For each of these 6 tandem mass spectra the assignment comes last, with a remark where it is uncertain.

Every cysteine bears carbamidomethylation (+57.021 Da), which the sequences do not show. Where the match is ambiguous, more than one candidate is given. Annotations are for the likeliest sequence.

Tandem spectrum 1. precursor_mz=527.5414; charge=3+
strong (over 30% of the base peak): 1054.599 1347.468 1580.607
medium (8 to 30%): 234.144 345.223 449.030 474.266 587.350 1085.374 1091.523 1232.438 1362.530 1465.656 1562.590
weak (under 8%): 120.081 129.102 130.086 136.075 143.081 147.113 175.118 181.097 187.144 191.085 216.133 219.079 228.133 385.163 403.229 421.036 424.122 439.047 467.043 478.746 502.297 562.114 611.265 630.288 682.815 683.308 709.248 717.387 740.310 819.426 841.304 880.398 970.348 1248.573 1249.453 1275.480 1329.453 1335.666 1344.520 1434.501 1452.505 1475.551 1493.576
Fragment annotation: immonium F (120.081) | y1-H2O (129.102) | y1-NH3 (130.086) | y1 (147.113) | a2 (191.085) | y2-H2O (216.133) | b2 (219.079) | y2 (234.144) | y5 (611.265) | b6-NH3 (709.248) | y6 (740.310) | b7 (841.304) | b8 (970.348) | b9 (1085.374) | b10 (1232.438) | y10 (1249.453) | b11-H2O (1329.453) | y11-H2O (1344.520) | b11 (1347.468) | y11 (1362.530) | b12 (1434.501) | y12-H2O (1475.551) | y12 (1493.576) | precursor (1580.607)
Putative IDs:
#1 SMIQEVDEDFDSK with a calcium ion in place of two protons (+37.947 Da); the site is not settled - 0.90
Protein's organism: Mus musculus
Precursor neutral mass: 1579.602 Da

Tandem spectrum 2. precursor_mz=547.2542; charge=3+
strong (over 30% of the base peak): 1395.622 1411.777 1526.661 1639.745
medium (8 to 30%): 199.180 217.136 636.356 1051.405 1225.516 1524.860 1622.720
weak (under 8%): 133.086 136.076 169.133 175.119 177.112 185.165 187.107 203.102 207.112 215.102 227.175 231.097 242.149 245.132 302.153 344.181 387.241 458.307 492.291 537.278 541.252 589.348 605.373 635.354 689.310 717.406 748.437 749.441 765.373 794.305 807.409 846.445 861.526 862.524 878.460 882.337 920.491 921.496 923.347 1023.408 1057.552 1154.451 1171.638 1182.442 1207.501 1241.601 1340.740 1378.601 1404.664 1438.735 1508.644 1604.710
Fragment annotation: y1 (175.119) | a2 (217.136) | b2 (245.132) | b3 (302.153) | y4 (458.307) | precursor-H2O^3 (541.252) | y5 (589.348) | y12-H2O^2 (689.310) | y6 (717.406) | b7 (794.305) | y7 (846.445) | b8 (923.347) | a9 (1023.408) | b9 (1051.405) | a10 (1154.451) | b10 (1182.442) | y10-H2O (1207.501) | y10 (1225.516) | y12-NH3 (1378.601) | y12 (1395.622) | y13-H2O (1508.644) | y13 (1526.661) | precursor (1639.745)
Putative IDs:
#1 IMGIPEDEQMGLLR with a calcium ion in place of two protons (+37.947 Da) (unlocalised) - 0.90
Protein's organism: Mus musculus
Precursor neutral mass: 1638.741 Da

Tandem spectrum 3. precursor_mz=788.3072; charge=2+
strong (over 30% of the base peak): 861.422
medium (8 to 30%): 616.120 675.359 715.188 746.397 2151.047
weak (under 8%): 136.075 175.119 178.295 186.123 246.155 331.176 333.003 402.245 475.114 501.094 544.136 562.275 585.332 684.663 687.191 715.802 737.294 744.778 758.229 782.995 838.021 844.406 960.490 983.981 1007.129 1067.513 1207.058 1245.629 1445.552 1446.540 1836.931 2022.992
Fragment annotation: y1 (175.119) | y3 (402.245) | b4 (501.094) | y4 (562.275) | b5 (616.120) | y5 (675.359) | a6 (687.191) | b6 (715.188) | y6 (746.397) | y7 (861.422) | y8 (960.490)
Putative IDs:
#1 AFDNDVDALCNLR + an iron(III) ion in place of three protons (+52.911 Da) (site open) - 0.90
Protein's organism: Mus musculus
Precursor neutral mass: 1574.600 Da

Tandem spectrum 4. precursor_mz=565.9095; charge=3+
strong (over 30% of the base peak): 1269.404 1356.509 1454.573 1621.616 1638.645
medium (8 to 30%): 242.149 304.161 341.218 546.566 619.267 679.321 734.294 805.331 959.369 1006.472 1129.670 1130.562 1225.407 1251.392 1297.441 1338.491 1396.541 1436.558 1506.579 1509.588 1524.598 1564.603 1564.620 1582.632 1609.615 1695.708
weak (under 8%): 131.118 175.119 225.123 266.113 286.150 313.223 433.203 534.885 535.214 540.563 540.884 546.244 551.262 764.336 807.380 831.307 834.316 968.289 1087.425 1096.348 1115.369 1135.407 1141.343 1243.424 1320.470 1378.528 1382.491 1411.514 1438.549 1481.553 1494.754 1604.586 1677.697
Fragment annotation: none
Putative IDs: no peptide assigned
Precursor neutral mass: 1694.707 Da

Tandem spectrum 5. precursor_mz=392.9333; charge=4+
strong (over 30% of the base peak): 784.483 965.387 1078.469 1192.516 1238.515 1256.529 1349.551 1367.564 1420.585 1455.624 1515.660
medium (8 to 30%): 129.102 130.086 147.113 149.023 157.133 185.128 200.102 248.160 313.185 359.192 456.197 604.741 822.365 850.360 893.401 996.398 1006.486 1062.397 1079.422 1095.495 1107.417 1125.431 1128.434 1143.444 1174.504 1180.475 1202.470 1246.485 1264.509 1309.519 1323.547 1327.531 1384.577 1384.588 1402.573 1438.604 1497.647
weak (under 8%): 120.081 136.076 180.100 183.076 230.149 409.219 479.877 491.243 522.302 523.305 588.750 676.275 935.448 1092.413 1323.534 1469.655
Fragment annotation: y1-H2O (129.102) | y1-NH3 (130.086) | y1 (147.113) | a2 (157.133) | y3-H2O^2 (180.100) | b2 (185.128) | AQ internal (200.102) | y2-H2O (230.149) | y2 (248.160) | b3 (313.185) | y3-H2O (359.192) | y4 (491.243) | a7 (822.365) | b7 (850.360) | y8-H2O (996.398) | b9 (1078.469) | y9-H2O (1125.431) | y9 (1143.444) | b10-H2O (1174.504) | b10 (1192.516) | y10-H2O (1238.515) | y10 (1256.529) | y11-NH3 (1367.564) | y11 (1384.588) | y12-NH3 (1438.604) | y12 (1455.624)
Putative IDs:
#1 IAQLEEQLDNETK and a calcium ion in place of two protons (+37.947 Da), position not fixed by the fragments - 0.90
Protein's organism: Mus musculus
Precursor neutral mass: 1567.704 Da

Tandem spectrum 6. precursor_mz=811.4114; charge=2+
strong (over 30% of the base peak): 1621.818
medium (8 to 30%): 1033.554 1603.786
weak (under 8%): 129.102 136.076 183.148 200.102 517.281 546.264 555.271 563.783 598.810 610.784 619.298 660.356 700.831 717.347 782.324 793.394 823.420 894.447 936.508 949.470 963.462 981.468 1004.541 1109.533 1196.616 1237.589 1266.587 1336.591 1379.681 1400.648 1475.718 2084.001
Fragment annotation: y1-H2O (129.102) | y11 (1266.587) | y12 (1379.681) | b13 (1475.718) | precursor (1621.818)
Putative IDs:
#1 NKLNDLEDALQQAK, carrying a sodium ion in place of a proton (+21.982 Da) at an undetermined site - 0.40
Precursor neutral mass: 1620.808 Da

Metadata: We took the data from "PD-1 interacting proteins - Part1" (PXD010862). The sample was prepared from Mus musculus. The digestion used trypsin. The spectra were recorded on Orbitrap Fusion Lumos. Multiply charged fragments may be listed at their singly charged m/z, since the data were charge-deconvoluted.